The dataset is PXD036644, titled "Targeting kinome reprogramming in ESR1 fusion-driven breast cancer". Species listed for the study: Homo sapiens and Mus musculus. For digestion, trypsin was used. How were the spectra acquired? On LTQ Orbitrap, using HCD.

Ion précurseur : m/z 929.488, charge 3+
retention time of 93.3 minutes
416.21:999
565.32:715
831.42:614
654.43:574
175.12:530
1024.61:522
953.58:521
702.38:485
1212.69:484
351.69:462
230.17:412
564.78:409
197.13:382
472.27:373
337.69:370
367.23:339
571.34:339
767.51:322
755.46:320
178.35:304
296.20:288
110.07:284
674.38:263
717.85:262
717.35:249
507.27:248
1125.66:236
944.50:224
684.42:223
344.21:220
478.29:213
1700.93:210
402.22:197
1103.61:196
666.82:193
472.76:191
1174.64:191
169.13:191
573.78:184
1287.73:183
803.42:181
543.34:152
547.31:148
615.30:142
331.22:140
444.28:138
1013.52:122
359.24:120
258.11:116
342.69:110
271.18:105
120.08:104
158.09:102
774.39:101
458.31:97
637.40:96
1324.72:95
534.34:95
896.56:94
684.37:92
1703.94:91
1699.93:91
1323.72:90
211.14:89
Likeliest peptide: [+229.1629]-TFSHELS[-18.0106]DFGLESTAGEIPVVAIR, medium; alternatively [+229.1629]-TFSHELSD[-18.0106]FGLESTAGEIPVVAIR, very low
Taxon: Homo sapiens
Precursor neutral mass: 2785.442 Da
Assignments, assuming the first:
H immonium	110.07
F immonium	120.08
y1-NH3	158.09
internal PV-CO	169.13
y1	175.12
internal PV	197.13
internal IP	211.14
tag ion	230.17
internal AGE	258.11
y2-NH3	271.18
internal PVV	296.20
b1	331.22
b4-H2O++	342.69
b4++	351.69
y3	359.24
internal PVVA	367.23
b5++	416.21
y4	458.31
b6++	472.76
b2	478.29
b7++	507.27
b3-H2O	547.31
b8++	564.78
b3	565.32
y6-NH3	637.40
y6	654.43
b10++	666.82
a4	674.38
b4-H2O	684.37
b4	702.38
y7	767.51
a5	803.42
b5	831.42
y8	896.56
b6	944.50
y9	953.58
b7	1013.52
y10	1024.61
y11	1125.66
y12	1212.69
y13-H2O	1323.72
y13-H2O iso1	1324.72